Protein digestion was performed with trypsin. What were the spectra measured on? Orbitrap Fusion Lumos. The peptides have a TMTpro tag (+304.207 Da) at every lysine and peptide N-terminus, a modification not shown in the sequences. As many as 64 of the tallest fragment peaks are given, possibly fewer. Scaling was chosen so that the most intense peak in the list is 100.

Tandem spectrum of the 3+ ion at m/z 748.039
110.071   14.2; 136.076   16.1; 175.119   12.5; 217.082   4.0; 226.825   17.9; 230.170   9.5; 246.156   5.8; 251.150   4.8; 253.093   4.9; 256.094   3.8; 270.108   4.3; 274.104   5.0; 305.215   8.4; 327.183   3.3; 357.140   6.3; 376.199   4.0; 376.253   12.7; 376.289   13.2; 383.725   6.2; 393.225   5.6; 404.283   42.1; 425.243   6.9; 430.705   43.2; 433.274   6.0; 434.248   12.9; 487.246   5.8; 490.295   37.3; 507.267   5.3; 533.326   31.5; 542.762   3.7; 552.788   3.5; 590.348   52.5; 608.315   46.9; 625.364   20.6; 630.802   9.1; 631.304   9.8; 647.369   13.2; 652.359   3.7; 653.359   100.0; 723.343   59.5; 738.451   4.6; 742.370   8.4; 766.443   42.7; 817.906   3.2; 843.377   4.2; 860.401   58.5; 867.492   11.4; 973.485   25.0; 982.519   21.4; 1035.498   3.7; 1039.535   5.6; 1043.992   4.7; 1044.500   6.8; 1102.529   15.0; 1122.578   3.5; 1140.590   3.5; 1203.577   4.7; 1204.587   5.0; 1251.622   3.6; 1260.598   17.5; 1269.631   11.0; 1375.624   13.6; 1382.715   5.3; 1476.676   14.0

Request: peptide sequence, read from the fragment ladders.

Precursor record: m/z 748.039 | charge 3+ | neutral mass 2241.095 Da.

y series, C-terminal end first, starting from the mass of water plus a proton (19.018):
y1 175.119: +156.101 = R
y2 246.156: +71.037 = A
y3 393.225: +147.069 = F
y4 507.267: +114.042 = N
y5 608.315: +101.048 = T
y6 723.343: +115.028 = D
y7 860.401: +137.058 = H
y8 973.485: +113.084 = L/I
y9 1102.529: +129.044 = E
y10 1203.577: +101.048 = T
y11 1260.598: +57.021 = G
y12 1375.624: +115.026 = D
y13 1476.676: +101.052 = T
Subtracting the last y ion from MH+: 765.43 = a gap that this step does not resolve

The b series goes from the N-terminus, and its starting value is a proton (1.007):
b1 376.253: +375.246 = A with the terminal +304.21
b2 433.274: +57.021 = G
b3 490.295: +57.021 = G
b4 653.359: +163.064 = Y
b5 766.443: +113.084 = L/I
b6 867.492: +101.049 = T
b7 982.519: +115.027 = D
b8 1039.535: +57.016 = G
b9 1140.590: +101.055 = T
b10 1269.631: +129.041 = E
b11 1382.715: +113.084 = L/I

AGGYLTDGTELHDTNFAR is the matched peptide, and its calculated mass is 2241.099 Da. Note that the steps do not separate L from I.

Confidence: near certain, 99%
Fragment annotation:
b4 653.359
y6 723.343
y7 860.401
y5 608.315
y7^2 430.705
b5 766.443
b3 490.295
y8 973.485
b7 982.519
a4 625.364
y11 1260.598
imm. Y 136.076
y9 1102.529
imm. H 110.071
y13 1476.676
y12 1375.624
b1 376.253
y1 175.119
b6 867.492
b10 1269.631
y11^2 M+1 631.304
y11^2 630.802
p-NH3^3 742.370
intact tag 305.215
b2 433.274
y8^2 487.246
y2 246.156
b8 1039.535
y3 393.225
y4 507.267
b11 1382.715
internal TDG 274.104
y10 M+1 1204.587
internal HD 253.093
internal LH 251.150
y10 1203.577
a5 738.451
y7-NH3 843.377
internal TD 217.082
y3-NH3 376.199
internal TDG-H2O 256.094
y9-H2O^2 542.762
b10-H2O 1251.622
b9 1140.590
b9-H2O 1122.578
b13^2 817.906